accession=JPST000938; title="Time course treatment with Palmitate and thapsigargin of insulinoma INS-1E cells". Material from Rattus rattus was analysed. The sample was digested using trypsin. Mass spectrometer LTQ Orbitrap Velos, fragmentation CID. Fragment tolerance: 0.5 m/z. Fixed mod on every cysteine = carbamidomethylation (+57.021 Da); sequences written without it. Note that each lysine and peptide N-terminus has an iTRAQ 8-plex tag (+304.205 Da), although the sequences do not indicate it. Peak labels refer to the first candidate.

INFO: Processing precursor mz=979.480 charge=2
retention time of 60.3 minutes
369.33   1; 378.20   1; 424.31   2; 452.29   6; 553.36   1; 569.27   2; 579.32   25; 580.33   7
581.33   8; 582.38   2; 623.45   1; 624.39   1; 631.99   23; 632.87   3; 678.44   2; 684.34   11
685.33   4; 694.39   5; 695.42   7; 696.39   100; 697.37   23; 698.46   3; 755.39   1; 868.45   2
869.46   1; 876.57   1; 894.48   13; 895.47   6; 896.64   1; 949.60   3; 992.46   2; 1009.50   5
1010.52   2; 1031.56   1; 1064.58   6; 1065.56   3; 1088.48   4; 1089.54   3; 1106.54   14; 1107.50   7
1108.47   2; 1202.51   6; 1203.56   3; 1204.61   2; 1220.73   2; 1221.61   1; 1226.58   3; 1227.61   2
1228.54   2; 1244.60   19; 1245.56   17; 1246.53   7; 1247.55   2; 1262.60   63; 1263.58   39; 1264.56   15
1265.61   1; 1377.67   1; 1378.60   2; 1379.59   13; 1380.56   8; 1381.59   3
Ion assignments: 424.31 is a1 | 452.29 is b1 | 579.32 is y5 | 580.33 is y5 iso1 | 581.33 is b2 | 582.38 is b2 iso1 | 631.99 is y11++ | 694.39 is y6 | 696.39 is b3 | 697.37 is b3 iso1 | 894.48 is y8 | 895.47 is y8 iso1 | 949.60 is b5 | 1009.50 is y9 | 1010.52 is y9 iso1 | 1064.58 is b6 | 1065.56 is b6 iso1 | 1244.60 is y11-H2O | 1262.60 is y11 | 1263.58 is y11 iso1 | 1379.59 is b9 | 1380.56 is b9 iso1
Peptide: FEDPRDAEDAIYGR (99%)
Modifications: only the fixed ones; Monoisotopic mass: 1956.9484 Da; Backbone bonds with an ion: 7 of 13; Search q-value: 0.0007